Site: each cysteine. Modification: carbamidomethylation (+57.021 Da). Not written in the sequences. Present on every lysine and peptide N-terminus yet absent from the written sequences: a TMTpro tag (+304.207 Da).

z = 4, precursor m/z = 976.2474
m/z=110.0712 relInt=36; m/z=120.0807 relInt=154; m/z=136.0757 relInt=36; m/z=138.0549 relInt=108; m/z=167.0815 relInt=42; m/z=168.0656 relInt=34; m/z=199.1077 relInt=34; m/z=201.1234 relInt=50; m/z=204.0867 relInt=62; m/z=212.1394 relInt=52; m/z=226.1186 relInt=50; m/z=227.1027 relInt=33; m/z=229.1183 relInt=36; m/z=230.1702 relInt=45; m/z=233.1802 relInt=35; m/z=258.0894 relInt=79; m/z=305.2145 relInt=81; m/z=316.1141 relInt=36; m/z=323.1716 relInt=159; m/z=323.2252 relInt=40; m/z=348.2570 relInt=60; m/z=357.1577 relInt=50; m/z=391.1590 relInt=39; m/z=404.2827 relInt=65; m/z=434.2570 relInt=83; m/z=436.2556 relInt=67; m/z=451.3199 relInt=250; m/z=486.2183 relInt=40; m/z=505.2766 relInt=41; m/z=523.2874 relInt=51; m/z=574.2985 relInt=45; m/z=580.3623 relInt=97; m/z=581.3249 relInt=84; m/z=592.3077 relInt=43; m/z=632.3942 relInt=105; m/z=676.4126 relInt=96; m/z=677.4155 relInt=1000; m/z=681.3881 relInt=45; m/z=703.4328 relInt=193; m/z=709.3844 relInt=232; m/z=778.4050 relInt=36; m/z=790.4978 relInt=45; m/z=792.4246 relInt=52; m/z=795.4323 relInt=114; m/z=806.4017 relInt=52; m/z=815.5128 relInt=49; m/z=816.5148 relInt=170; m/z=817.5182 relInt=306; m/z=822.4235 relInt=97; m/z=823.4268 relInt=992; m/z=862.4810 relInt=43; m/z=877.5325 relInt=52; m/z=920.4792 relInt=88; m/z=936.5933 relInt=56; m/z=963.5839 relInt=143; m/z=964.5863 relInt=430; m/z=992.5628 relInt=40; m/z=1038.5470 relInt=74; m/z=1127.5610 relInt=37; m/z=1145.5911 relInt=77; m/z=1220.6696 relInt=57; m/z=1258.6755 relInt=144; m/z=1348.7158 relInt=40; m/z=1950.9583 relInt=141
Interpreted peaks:
120.0807  F immonium
199.1077  internal PE-28
201.1234  internal LS
226.1186  internal PQ
227.1027  internal PE
229.1183  internal ID
305.2145  whole tag
316.1141  internal AED
323.1716  internal PPQ
391.1590  internal DFGA
434.2570  b1
436.2556  internal PPQL
451.3199  y1
523.2874  internal PPQLS
580.3623  y2
581.3249  b2
677.4155  y3
681.3881  a3
709.3844  b3
790.4978  y4
795.4323  a4
806.4017  b4-17
823.4268  b4
877.5325  y5
920.4792  b5
992.5628  y6
1145.5911  b7
1220.6696  y8
1258.6755  b8
Peptide call: EFQNPPQLSSLSIDFGAQSMAEDLDSLPEK (fairly high)
Modifications: only the fixed ones; Elemental formula: C159[13C]14H271N37[15N]4O58S; Explained intensity: 59%; Protein: Autophagy-related protein 13 (Atg13, A0A8I5Y5V4); Measured neutral mass: 3900.960 Da; Stretches of unproven order: P6-Q7, S9-E22, D23-L24

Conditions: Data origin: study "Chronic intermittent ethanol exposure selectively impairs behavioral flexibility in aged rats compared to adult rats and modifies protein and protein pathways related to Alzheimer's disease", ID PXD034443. Sample from Rattus norvegicus. Experimental condition: material: hippocampus; time: aged (70 weeks old at start); tmt mix: ethanol gavage and water gavage rats; fraction: 22. Protease: trypsin. Spectra were acquired on Q Exactive HF.